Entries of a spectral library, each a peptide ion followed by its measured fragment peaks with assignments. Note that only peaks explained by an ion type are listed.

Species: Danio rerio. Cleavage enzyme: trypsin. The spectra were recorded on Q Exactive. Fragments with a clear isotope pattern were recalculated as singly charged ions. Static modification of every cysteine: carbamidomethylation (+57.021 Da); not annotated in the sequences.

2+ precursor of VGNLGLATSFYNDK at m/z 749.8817
120.081 ... 28.6% <immonium F>
129.102 ... 19.6% <a2>
130.086 ... 10.8% <y1-NH3>
136.076 ... 40.4% <immonium Y>
147.113 ... 20.3% <y1>
157.097 ... 16.7% <b2>
157.134 ... 7.1% <LA-CO internal>
171.113 ... 8.9% <LG internal>
172.072 ... 11.0% <GN internal>
185.128 ... 5.6% <LA internal>
200.139 ... 15.8% <NL-CO internal>
207.113 ... 5.4% <SF-CO internal>
228.134 ... 14.4% <NL internal>
235.108 ... 4.3% <SF internal>
242.150 ... 7.9% <GLA internal>
243.144 ... 4.3% <a3>
262.140 ... 15.0% <y2>
271.140 ... 100.0% <b3>
285.156 ... 13.4% <GNL internal>
342.177 ... 5.5% <GNLG internal>
356.229 ... 23.8% <a4>
359.156 ... 9.1% <y3-NH3>
376.183 ... 23.5% <y3>
384.223 ... 7.9% <b4>
424.216 ... 6.2% <b5-NH3>
441.247 ... 7.5% <b5>
537.306 ... 13.7% <b6-NH3>
539.246 ... 28.4% <y4>
686.314 ... 17.6% <y5>
773.343 ... 27.9% <y6>
874.394 ... 42.9% <y7>
927.421 ... 6.7% <y8-H2O>
928.412 ... 4.1% <y8-NH3>
945.431 ... 79.8% <y8>
1058.511 ... 24.5% <y9>
1115.535 ... 94.3% <y10>
Match confidence: confident, 99%

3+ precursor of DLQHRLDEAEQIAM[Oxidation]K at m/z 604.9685
101.071 ... 30.7% <immonium Q>
102.055 ... 9.7% <immonium E>
110.072 ... 12.5% <immonium H>
129.103 ... 36.6% <y1-H2O>
130.086 ... 19.2% <y1-NH3>
147.113 ... 36.4% <y1>
173.092 ... 7.6% <EA-CO internal>
183.077 ... 6.1% <EA-H2O internal>
201.088 ... 9.6% <EA internal>
201.123 ... 100.0% <a2>
229.119 ... 15.5% <b2>
230.150 ... 18.9% <y2-CH4SO>
294.148 ... 14.2% <y2>
301.187 ... 12.0% <y3-CH4SO>
325.671 ... 6.8% <b5++>
365.186 ... 12.7% <y3>
478.266 ... 53.4% <y4>
582.289 ... 5.0% <y10++>
659.310 ... 5.1% <b11-H2O++>
724.855 ... 13.7% <b12++>
878.452 ... 27.6% <b7>
1007.487 ... 15.0% <b8>
1078.531 ... 17.3% <b9>
1207.568 ... 46.4% <b10>
1335.628 ... 93.6% <b11>
1456.718 ... 27.5% <y12>
1584.778 ... 23.6% <y13>
1812.887 ... 63.2% <precursor>
Match confidence: confident, 99%

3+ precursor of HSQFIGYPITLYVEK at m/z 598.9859
101.072 ... 1.9% <immonium Q>
110.071 ... 14.5% <immonium H>
120.081 ... 7.6% <immonium F>
129.102 ... 5.6% <y1-H2O>
130.086 ... 6.1% <y1-NH3>
136.076 ... 100.0% <immonium Y>
143.118 ... 42.1% <IG-CO internal>
147.113 ... 14.8% <y1>
171.113 ... 17.7% <IG internal>
183.149 ... 31.4% <PI-CO internal>
187.144 ... 1.9% <IT-CO internal>
211.144 ... 16.1% <PI internal>
215.139 ... 4.5% <IT internal>
216.098 ... 4.4% <SQ internal>
225.098 ... 6.4% <b2>
258.145 ... 6.0% <y2-H2O>
276.156 ... 7.8% <y2>
294.180 ... 4.6% <PIT-H2O internal>
312.190 ... 6.4% <PIT internal>
335.145 ... 2.3% <b3-H2O>
353.156 ... 6.5% <b3>
375.222 ... 8.1% <y3>
378.204 ... 10.2% <TLY internal>
425.275 ... 4.6% <PITL internal>
472.228 ... 4.9% <a4>
500.225 ... 24.6% <b4>
538.289 ... 11.9% <y4>
585.311 ... 2.3% <a5>
613.307 ... 5.2% <b5>
642.332 ... 1.6% <a6>
651.369 ... 3.2% <y5>
652.313 ... 5.2% <b6-H2O>
670.329 ... 42.8% <b6>
687.411 ... 2.0% <PITLYV internal>
752.416 ... 37.8% <y6>
805.395 ... 4.2% <a7>
815.379 ... 2.6% <b7-H2O>
833.392 ... 19.1% <b7>
865.497 ... 10.5% <y7>
962.553 ... 40.9% <y8>
Match confidence: confident, 99%

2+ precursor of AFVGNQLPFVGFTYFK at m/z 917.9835
101.071 ... 6.2% <immonium Q>
120.081 ... 30.9% <immonium F>
129.102 ... 12.7% <y1-H2O>
130.087 ... 6.4% <y1-NH3>
136.075 ... 18.4% <immonium Y>
147.112 ... 6.3% <y1>
157.097 ... 2.2% <VG internal>
172.071 ... 3.4% <GN internal>
183.150 ... 2.2% <LP-CO internal>
191.118 ... 19.5% <a2>
211.143 ... 3.1% <LP internal>
217.134 ... 4.5% <PF-CO internal>
219.113 ... 32.9% <b2>
243.109 ... 7.2% <NQ internal>
245.128 ... 5.8% <PF internal>
271.140 ... 5.0% <VGN internal>
294.181 ... 10.1% <y2>
300.129 ... 9.1% <GNQ internal>
318.181 ... 3.4% <b3>
344.197 ... 2.2% <PFV internal>
399.197 ... 4.4% <VGNQ internal>
457.241 ... 2.6% <y3>
472.218 ... 4.6% <b5-NH3>
558.284 ... 5.4% <y4>
600.273 ... 6.9% <b6-NH3>
617.302 ... 4.8% <b6>
705.359 ... 4.1% <y5>
713.352 ... 6.1% <b7-NH3>
722.370 ... 3.4% <y12-NH3++>
762.380 ... 21.8% <y6>
1105.570 ... 100.0% <y9>
1218.659 ... 13.1% <y10>
Match confidence: confident, 99%